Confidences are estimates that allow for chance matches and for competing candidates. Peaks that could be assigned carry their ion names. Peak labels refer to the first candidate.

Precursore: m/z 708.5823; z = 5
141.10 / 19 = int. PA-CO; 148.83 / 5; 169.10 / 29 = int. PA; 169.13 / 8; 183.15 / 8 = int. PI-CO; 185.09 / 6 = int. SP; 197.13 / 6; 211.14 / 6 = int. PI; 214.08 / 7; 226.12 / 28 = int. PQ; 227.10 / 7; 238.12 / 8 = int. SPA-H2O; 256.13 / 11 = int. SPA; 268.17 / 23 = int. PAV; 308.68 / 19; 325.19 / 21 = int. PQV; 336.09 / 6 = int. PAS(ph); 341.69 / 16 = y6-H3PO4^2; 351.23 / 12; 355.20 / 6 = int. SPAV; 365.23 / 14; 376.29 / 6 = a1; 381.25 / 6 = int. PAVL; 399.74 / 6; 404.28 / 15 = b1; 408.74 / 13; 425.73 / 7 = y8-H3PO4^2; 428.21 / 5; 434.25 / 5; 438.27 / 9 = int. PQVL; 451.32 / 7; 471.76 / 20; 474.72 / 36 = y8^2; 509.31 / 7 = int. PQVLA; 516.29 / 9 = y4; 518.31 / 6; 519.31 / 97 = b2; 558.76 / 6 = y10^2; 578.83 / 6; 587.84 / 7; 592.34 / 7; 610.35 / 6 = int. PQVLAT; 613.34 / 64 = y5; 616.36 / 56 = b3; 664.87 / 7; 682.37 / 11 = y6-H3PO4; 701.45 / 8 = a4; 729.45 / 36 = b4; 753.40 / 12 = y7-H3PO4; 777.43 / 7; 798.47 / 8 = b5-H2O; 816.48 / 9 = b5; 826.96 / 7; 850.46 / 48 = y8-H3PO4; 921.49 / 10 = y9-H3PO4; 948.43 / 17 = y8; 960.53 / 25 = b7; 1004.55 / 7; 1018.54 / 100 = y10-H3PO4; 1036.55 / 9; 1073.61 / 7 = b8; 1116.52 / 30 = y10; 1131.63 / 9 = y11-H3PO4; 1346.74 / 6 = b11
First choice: (tmtpro)-VDPISSGLTATPQVLATSPAVLPAPAS(ph)PPRPF, 0.99
Chemical formula: C152[13C]7H258N37[15N]2O49P
Monoisotopic mass: 3537.8809 Da
Precursor error: -1.6 ppm
Bonds covered: 12 of 31
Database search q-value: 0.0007
Protein match: Zinc finger protein 358 (ZNF358, Q9NW07)
Precursor neutral mass: 3537.875 Da
Cleavage: one end was not made by the enzyme
Order taken from the database: S6-G7, T9-T11, P12-L22, P23-A24, P25-S27, P29-F32

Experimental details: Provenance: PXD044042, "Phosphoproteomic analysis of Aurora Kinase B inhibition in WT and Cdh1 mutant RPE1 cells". Sample source (organism): Homo sapiens. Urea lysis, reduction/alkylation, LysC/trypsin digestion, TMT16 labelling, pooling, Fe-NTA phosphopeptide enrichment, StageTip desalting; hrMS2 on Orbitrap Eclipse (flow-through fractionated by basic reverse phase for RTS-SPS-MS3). Sample details: strain: RPE1; material: cells; tmt mix: wild type and Cdh1 mutant, barasertib and untreated. The proteins were cleaved with trypsin. Spectra from Orbitrap Eclipse, fragmentation method HCD.